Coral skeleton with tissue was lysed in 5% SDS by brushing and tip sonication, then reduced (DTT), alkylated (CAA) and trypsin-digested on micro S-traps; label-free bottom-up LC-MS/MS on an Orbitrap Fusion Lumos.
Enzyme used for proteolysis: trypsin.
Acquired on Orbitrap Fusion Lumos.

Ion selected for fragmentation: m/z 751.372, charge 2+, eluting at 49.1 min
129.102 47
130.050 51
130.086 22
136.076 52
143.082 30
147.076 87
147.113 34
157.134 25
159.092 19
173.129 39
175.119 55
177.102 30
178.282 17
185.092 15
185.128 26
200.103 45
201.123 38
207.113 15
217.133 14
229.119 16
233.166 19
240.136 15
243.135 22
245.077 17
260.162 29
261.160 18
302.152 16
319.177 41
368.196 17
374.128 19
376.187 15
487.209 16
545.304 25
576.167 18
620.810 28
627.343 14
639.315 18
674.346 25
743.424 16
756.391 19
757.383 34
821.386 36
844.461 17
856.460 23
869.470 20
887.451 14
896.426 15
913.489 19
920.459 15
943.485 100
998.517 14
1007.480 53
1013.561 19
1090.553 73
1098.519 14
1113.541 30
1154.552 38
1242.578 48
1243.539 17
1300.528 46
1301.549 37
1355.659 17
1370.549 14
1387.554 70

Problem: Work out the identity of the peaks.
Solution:
147.076,y(1)
260.162,y(2)
627.343,b(5)
756.391,b(6)
869.470,b(7)
998.517,b(8)
1113.541,b(9)
1242.578,b(10)
1355.659,b(11)
130.050,y(1)-NH3
243.135,y(2)-NH3
487.209,y(4)-NH3
240.136,b(2)-NH3
368.196,b(3)-NH3

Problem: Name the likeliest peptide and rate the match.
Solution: KQQIEELEDELQ (confident)

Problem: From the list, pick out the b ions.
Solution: b5, b6, b7, b8, b9, b10 and b11.

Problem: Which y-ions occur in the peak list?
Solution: y1 and y2.

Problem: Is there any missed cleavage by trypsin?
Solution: Count: 1. Location: after K1.

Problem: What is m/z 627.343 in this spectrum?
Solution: m/z 627.343 represents b(5), namely the first 5 residues (KQQIE), charge 1+.